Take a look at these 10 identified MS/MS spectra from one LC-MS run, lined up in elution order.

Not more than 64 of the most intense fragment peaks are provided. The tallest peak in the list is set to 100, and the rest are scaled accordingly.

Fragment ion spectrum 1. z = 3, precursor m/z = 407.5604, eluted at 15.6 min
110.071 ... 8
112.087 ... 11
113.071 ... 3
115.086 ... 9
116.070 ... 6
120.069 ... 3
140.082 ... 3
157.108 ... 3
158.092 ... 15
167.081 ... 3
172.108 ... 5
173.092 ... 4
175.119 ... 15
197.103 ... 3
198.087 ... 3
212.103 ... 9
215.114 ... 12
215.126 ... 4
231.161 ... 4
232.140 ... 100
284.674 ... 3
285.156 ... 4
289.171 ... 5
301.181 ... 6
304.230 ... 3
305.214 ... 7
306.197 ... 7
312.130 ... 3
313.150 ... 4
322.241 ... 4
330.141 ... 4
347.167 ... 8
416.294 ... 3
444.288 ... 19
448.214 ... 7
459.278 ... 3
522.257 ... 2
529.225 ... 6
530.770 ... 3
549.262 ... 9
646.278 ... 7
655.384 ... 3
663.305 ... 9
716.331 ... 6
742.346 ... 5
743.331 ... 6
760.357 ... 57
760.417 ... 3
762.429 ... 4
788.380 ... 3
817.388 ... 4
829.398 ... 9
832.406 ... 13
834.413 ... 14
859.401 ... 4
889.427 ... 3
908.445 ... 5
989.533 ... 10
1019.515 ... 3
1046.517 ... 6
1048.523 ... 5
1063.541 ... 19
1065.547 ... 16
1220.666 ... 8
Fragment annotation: 112.087 imm. R-NH3; 157.108 y1-H2O; 158.092 y1-NH3; 175.119 y1; 212.103 int PN; 215.114 y2-NH3; 231.161 b1++; 232.140 y2; 305.214 tag ion; 313.150 int PNT; 330.141 y3-NH3; 347.167 y3; 448.214 y4; 529.225 int PNTTD; 549.262 y5; 646.278 y6-NH3; 655.384 b3-NH3; 663.305 y6; 742.346 y7-H2O; 743.331 y7-NH3; 760.357 y7; 989.533 b6; 1220.666 prec
First choice: (+304.21)-RPNTTDGR (confidence 0.99)
Modifications: a TMTpro tag on the N-terminus | Calculated mass: 1219.6594 Da | Mass error: -0.0 ppm | Bond coverage: 7 of 7 | Protein's organism: Mus musculus

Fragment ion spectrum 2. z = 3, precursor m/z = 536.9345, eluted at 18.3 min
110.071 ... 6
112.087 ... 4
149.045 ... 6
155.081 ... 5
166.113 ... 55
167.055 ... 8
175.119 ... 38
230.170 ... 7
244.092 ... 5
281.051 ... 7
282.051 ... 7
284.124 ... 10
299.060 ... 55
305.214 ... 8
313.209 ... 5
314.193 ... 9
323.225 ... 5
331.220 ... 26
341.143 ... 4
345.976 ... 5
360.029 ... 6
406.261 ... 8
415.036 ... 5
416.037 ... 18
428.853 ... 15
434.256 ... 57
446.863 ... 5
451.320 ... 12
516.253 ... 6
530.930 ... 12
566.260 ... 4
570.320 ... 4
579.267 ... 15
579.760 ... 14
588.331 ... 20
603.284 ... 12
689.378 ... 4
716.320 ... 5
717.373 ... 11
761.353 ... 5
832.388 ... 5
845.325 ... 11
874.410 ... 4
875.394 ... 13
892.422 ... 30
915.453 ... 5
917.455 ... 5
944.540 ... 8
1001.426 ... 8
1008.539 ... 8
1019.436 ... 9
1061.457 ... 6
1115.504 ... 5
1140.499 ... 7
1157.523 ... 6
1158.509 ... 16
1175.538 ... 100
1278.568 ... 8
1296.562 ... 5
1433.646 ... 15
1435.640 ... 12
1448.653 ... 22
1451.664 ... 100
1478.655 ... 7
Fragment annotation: 112.087 imm. R-NH3; 155.081 int PG; 166.113 y2++; 175.119 y1; 244.092 int GEG; 284.124 int PGE; 305.214 tag ion; 313.209 y2-H2O; 314.193 y2-NH3; 331.220 y2; 341.143 int PGEG; 406.261 a1; 434.256 b1; 516.253 y4-NH3; 530.930 prec-H2O+++; 570.320 b3-H2O; 579.267 y12-H2O++; 579.760 y12-NH3++; 588.331 b3; 603.284 y5-NH3; 689.378 a4; 717.373 b4; 761.353 y7-NH3; 874.410 y9-H2O; 875.394 y9-NH3; 892.422 y9; 1061.457 y11-NH3; 1157.523 y12-H2O; 1158.509 y12-NH3; 1175.538 y12; 1278.568 b11
First choice: (+304.21)-EPGEGGGTSSDRR (confidence 0.90)
Modifications: a TMTpro tag on the N-terminus | Calculated mass: 1607.7824 Da | Mass error: -0.5 ppm | Bond coverage: 5 of 12 | Protein's organism: Mus musculus

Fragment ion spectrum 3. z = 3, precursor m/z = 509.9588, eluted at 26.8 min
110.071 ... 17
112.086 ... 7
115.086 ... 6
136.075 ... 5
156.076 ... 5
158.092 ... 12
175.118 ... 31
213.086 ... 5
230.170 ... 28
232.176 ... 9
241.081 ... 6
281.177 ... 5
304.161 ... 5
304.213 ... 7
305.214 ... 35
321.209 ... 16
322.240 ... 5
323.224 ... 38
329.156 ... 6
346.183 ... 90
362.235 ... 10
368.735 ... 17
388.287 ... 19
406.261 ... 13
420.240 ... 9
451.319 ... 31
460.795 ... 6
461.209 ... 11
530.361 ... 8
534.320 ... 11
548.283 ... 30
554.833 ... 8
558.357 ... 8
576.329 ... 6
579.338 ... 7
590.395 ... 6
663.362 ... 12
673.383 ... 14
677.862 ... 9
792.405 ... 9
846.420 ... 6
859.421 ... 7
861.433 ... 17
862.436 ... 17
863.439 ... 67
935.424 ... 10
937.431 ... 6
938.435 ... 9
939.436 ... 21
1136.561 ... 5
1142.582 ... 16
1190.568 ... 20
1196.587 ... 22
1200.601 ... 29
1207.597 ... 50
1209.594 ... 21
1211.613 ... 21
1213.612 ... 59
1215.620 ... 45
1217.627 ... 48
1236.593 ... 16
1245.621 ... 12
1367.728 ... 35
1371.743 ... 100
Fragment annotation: 112.086 imm. R-NH3; 304.213 y2++; 305.214 tag ion; 368.735 y3++; 406.261 b1; 451.319 y1; 534.320 b2; 590.395 y2-NH3; 663.362 b3; 792.405 b4
First choice: (+304.21)-TQEEERK(+304.21) (confidence 0.90)
Modifications: a TMTpro tag on the N-terminus and a TMTpro tag on K7 | Calculated mass: 1526.8550 Da | Mass error: -0.3 ppm | Bond coverage: 6 of 6

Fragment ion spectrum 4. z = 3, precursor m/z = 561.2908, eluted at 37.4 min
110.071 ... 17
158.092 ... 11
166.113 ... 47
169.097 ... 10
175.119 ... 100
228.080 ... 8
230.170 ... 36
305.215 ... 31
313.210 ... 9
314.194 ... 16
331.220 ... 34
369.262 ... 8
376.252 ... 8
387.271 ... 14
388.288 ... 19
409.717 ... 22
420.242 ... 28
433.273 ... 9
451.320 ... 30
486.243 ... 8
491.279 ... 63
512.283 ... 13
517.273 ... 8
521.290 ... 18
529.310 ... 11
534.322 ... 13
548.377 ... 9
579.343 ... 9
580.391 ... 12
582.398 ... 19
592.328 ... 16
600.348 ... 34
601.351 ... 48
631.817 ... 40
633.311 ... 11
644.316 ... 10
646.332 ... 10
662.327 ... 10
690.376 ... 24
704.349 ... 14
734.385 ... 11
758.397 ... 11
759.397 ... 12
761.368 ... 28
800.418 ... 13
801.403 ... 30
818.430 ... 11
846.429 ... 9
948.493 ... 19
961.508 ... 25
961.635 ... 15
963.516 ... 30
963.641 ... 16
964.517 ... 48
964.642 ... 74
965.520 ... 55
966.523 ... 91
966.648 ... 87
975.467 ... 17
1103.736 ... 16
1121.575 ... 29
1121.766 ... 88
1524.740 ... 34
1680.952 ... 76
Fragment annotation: 158.092 y1-NH3; 166.113 y2++; 175.119 y1; 305.215 tag ion; 313.210 y2-H2O; 314.194 y2-NH3; 331.220 y2; 409.717 y7++; 420.242 b1; 486.243 y4-NH3; 491.279 b2; 534.322 a3; 631.817 y12++; 633.311 y5-NH3; 644.316 int PAFGDR; 690.376 b4; 704.349 y6-NH3; 759.397 b5-H2O; 800.418 y7-H2O; 801.403 y7-NH3; 818.430 y7; 846.429 b6-H2O; 975.467 y9-NH3
First choice: (+304.21)-DAAQSSPAFGDRR (confidence 0.99)
Modifications: a TMTpro tag on the N-terminus | Calculated mass: 1680.8504 Da | Mass error: +0.1 ppm | Bond coverage: 6 of 12 | Protein's organism: Mus musculus

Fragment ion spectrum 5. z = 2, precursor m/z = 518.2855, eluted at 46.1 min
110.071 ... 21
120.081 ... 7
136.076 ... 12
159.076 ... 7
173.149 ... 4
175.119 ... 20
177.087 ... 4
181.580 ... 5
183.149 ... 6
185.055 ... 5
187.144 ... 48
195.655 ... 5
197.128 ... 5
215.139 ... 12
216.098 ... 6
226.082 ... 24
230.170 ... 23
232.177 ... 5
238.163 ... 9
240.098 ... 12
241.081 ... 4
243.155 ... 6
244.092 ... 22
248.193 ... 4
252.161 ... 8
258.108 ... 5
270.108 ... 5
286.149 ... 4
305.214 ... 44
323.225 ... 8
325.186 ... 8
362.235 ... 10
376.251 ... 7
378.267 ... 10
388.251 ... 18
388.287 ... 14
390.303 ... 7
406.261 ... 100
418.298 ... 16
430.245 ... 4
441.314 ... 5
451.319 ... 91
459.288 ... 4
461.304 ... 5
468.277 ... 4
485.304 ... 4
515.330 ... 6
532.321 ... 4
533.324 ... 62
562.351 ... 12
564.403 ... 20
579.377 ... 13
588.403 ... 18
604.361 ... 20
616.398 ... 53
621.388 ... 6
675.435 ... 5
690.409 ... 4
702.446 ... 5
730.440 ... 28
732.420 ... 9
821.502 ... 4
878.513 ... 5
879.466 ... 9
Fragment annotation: 159.076 y2-H2O; 177.087 y2; 305.214 tag ion; 325.186 int PIN; 378.267 a1; 406.261 b1; 485.304 b2-H2O; 588.403 a3; 616.398 b3; 702.446 a4; 730.440 b4
First choice: (+304.21)-TPINEAS (confidence 0.85); alternatively other (confidence 0.15)
Modifications: a TMTpro tag on the N-terminus | Calculated mass: 1034.5569 Da | Mass error: -0.4 ppm | Bond coverage: 4 of 6 | Protein's organism: Mus musculus

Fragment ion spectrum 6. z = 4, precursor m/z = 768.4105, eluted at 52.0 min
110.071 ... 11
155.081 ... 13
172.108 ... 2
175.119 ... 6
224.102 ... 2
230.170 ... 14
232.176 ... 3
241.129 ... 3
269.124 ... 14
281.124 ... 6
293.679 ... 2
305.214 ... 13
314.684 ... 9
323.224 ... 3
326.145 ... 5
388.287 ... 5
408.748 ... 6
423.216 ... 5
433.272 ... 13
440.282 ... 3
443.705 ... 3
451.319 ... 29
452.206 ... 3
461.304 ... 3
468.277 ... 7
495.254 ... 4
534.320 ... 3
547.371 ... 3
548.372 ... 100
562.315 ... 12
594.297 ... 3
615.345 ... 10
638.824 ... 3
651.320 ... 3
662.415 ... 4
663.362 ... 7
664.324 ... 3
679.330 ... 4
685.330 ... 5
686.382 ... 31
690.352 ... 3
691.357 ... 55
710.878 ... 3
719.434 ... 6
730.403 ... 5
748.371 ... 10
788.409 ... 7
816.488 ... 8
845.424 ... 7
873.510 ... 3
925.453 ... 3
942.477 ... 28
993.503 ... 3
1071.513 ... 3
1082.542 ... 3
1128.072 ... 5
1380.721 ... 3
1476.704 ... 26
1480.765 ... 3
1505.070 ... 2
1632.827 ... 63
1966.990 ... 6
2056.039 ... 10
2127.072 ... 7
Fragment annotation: 155.081 int PG; 269.124 int PGN; 305.214 tag ion; 326.145 int GPGN; 408.748 y5++; 433.272 b1; 451.319 y1; 495.254 int PPASAA; 534.320 a2; 548.372 y2; 562.315 b2; 594.297 int PQRPD; 662.415 y3; 663.362 a3; 691.357 b3; 710.878 b10++; 719.434 y4; 788.409 b4; 816.488 y5; 873.510 y6; 1128.072 b20++; 1632.827 b12; 1966.990 b16-H2O; 2056.039 b17; 2127.072 b18
First choice: (+304.21)-QEEPPPGPQRPDPPASAAAGPGNPK(+304.21) (confidence 0.95)
Modifications: a TMTpro tag on the N-terminus and a TMTpro tag on K25 | Calculated mass: 3069.6129 Da | Mass error: +0.0 ppm | Bond coverage: 14 of 24 | Protein's organism: Mus musculus

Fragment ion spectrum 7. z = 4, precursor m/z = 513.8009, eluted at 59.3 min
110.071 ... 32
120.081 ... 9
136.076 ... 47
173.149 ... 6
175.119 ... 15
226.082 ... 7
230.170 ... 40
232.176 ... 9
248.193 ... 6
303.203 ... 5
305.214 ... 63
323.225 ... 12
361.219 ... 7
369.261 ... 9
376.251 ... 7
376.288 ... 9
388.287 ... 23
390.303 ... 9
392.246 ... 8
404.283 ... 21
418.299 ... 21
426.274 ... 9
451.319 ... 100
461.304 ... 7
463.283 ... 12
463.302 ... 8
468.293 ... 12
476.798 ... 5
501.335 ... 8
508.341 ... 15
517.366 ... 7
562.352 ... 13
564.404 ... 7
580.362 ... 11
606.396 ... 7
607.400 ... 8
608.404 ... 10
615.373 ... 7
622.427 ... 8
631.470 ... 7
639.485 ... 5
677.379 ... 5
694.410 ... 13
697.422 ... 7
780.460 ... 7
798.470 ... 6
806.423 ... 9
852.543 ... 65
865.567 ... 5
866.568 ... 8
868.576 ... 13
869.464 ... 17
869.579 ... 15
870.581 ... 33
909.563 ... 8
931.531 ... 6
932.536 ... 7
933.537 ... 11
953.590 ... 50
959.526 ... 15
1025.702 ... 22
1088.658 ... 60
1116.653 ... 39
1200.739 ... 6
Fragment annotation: 136.076 imm. Y; 305.214 tag ion; 369.261 b1++; 451.319 y1; 468.293 b3-H2O++; 562.352 y2-H2O; 580.362 y2; 615.373 b5++; 677.379 y3-NH3; 694.410 y3; 806.423 y4-NH3; 852.543 b2; 953.590 b3; 1088.658 a4; 1116.653 b4
First choice: (+304.21)-K(+304.21)DTYLENEK(+304.21) (confidence 0.99)
Modifications: a TMTpro tag on the N-terminus, a TMTpro tag on K1 and a TMTpro tag on K9 | Calculated mass: 2051.1721 Da | Mass error: +1.2 ppm | Bond coverage: 8 of 8 | Protein's organism: Mus musculus

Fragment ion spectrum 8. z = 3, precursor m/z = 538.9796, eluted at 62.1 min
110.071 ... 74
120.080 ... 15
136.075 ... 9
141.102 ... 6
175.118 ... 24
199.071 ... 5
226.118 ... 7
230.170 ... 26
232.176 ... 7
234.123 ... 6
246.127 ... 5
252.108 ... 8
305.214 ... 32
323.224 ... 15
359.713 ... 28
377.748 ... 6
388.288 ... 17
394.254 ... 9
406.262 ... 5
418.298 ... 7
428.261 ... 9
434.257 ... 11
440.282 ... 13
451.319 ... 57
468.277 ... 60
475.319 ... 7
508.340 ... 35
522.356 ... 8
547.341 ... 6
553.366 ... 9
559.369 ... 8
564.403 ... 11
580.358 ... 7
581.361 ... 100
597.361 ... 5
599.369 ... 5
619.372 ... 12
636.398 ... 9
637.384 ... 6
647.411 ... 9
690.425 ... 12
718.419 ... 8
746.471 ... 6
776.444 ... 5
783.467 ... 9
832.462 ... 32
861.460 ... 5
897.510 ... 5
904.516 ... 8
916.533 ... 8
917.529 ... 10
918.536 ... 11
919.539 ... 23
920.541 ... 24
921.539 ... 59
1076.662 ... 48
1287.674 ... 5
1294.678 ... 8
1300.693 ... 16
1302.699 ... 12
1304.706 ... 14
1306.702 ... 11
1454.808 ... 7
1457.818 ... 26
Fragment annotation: 110.071 imm. H; 120.080 imm. F; 136.075 imm. Y; 252.108 int HN; 305.214 tag ion; 359.713 b3++; 440.282 a1; 451.319 y1; 468.277 b1; 508.340 y2; 553.366 a2; 581.361 b2; 619.372 y3-NH3; 636.398 y3; 690.425 a3; 718.419 b3; 783.467 y4; 832.462 b4; 897.510 y5
First choice: (+304.21)-YLHNFQGK(+304.21) (confidence 0.99)
Modifications: a TMTpro tag on the N-terminus and a TMTpro tag on K8 | Calculated mass: 1613.9175 Da | Mass error: -0.3 ppm | Bond coverage: 7 of 7 | Protein's organism: Mus musculus

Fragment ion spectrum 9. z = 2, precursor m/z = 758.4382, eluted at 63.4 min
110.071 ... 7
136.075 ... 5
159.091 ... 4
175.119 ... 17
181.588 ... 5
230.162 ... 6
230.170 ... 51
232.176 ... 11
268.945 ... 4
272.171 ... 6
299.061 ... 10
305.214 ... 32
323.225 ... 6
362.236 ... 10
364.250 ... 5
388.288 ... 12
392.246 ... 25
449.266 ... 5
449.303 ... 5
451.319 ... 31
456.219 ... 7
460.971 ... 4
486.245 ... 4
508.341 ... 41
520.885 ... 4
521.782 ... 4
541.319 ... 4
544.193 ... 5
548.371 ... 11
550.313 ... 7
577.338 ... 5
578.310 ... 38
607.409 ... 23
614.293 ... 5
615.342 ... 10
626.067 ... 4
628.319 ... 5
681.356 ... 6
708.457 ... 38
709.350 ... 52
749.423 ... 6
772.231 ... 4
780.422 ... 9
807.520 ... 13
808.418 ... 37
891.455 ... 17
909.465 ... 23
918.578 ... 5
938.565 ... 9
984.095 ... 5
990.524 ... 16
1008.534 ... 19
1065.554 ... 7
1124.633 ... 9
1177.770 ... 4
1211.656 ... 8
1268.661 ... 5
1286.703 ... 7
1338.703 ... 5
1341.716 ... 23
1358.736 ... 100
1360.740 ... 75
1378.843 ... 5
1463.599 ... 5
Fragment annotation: 305.214 tag ion; 364.250 a1; 392.246 b1; 449.266 b2; 451.319 y1; 508.341 y2; 550.313 a3; 578.310 b3; 607.409 y3; 681.356 a4; 708.457 y4; 709.350 b4; 780.422 a5; 807.520 y5; 808.418 b5; 891.455 b6-H2O; 909.465 b6; 938.565 y6; 990.524 b7-H2O; 1008.534 b7; 1065.554 b8; 1124.633 y8
First choice: (+304.21)-SGEMVTVGK(+304.21) (confidence 0.99)
Modifications: a TMTpro tag on the N-terminus and a TMTpro tag on K9 | Calculated mass: 1514.8624 Da | Mass error: -0.3 ppm | Bond coverage: 8 of 8 | Protein's organism: Mus musculus

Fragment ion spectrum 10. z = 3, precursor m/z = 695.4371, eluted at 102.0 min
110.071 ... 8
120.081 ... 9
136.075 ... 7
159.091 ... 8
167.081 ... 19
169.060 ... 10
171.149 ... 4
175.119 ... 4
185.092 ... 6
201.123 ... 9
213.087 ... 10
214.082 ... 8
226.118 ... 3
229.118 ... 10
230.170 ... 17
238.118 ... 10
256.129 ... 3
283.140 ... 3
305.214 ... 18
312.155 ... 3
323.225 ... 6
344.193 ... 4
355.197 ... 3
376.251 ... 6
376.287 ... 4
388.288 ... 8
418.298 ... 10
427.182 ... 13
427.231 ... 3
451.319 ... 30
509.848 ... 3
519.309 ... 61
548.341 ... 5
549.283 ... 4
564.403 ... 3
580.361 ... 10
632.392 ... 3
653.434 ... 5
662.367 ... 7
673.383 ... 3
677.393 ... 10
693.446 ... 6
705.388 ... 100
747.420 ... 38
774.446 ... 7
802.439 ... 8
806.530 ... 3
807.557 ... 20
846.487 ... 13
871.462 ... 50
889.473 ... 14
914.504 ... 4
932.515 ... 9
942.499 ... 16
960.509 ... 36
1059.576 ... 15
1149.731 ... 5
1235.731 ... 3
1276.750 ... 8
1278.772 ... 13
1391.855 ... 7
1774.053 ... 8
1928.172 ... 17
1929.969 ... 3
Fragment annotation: 305.214 tag ion; 376.251 b1; 451.319 y1; 509.848 b4++; 580.361 y2; 693.446 y3; 806.530 y4; 1149.731 b5; 1276.750 y8; 1278.772 b6; 1391.855 b7
First choice: (+304.21)-AK(+304.21)PLMELIEK(+304.21) (confidence 0.90)
Modifications: a TMTpro tag on the N-terminus, a TMTpro tag on K2 and a TMTpro tag on K10 | Calculated mass: 2083.2897 Da | Mass error: -0.1 ppm | Bond coverage: 8 of 9 | Protein's organism: Mus musculus

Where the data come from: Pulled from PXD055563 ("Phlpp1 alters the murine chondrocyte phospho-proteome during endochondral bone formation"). The sample material stems from Mus musculus. Sample details: material: chondrocytes; extract: total protein (unenriched); fraction: 05. Proteins were digested with trypsin. The mass spectrometer was Orbitrap Fusion Lumos.